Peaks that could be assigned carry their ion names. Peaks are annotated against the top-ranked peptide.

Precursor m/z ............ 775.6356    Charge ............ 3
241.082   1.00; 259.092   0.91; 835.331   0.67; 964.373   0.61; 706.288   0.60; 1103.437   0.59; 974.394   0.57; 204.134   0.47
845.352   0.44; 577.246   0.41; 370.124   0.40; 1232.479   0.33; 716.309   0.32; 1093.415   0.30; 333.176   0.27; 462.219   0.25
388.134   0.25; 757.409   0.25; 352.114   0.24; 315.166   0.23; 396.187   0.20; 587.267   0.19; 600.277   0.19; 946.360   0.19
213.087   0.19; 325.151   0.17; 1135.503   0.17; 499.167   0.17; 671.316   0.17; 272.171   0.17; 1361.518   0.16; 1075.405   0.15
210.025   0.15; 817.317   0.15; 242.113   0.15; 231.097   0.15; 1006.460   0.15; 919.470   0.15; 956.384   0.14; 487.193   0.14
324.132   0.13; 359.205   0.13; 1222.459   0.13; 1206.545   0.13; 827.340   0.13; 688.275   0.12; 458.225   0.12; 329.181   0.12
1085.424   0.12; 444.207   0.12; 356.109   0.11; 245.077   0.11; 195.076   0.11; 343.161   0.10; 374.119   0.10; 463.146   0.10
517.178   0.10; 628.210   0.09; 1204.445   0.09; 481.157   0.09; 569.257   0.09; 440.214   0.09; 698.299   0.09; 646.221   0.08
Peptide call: no reliable match

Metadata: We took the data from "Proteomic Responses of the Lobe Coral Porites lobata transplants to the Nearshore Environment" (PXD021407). Sample species: Porites lobata. Coral host S9 fraction in 6 M urea, centrifuged to remove zooxanthellae; reduced, alkylated, trypsin-digested; nanoLC C18 (5-35% acetonitrile, 90 min) on Q Exactive, top-20 DDA, triplicate injections, QC every 5th injection. Recorded for this sample: material: coral fragment; extract: host S9 post-mitochondrial protein fraction, tryptic digest. Protease used: trypsin. Run on Q Exactive, fragmented with HCD.